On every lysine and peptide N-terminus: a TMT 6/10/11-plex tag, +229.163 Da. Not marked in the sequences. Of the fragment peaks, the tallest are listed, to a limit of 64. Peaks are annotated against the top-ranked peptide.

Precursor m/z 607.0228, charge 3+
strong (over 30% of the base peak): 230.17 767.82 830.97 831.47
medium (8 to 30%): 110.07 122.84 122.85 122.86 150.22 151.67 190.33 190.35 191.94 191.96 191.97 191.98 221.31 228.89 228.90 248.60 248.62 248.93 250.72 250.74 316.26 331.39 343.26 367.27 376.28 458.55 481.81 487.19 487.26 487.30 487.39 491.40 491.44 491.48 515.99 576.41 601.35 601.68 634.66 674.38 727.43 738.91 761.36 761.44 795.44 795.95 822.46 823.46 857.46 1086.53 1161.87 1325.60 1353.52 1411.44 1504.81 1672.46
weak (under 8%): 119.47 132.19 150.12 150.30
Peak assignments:
| m/z | ion |
|---|---|
| 376.28 | y1 |
| 367.27 | y2^2 |
| 481.81 | y4^2 |
| 674.38 | y8^2 |
| 738.91 | y9^2 |
| 343.26 | b1 |
| 857.46 | b6 |
| 1086.53 | b8 |
| 601.35 | parent-NH3^3 |
| 230.17 | whole tag |
Candidate: IEAQADNDKK [probable]
Formula: C70[13C]12H138N17[15N]3O25; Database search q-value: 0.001; Protein: Small ribosomal subunit protein uS19 (rpsS, J7M420); Location: 19-28; Species: Lacticaseibacillus rhamnosus; Order taken from the database: A3-D6, N7-D8

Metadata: Sample: Lacticaseibacillus rhamnosus. The sample: strain: BS-Pro-8 (KCTC 15876BP); material: bacterial vesicles (extracellular vesicles and cell-derived vesicles, pooled); method: TMT 6-plex, nano-LC C18, Orbitrap Exploris 480; tmt channels: extracellular vesicles and cell-derived vesicles. Digested with trypsin. Fragmentation = HCD.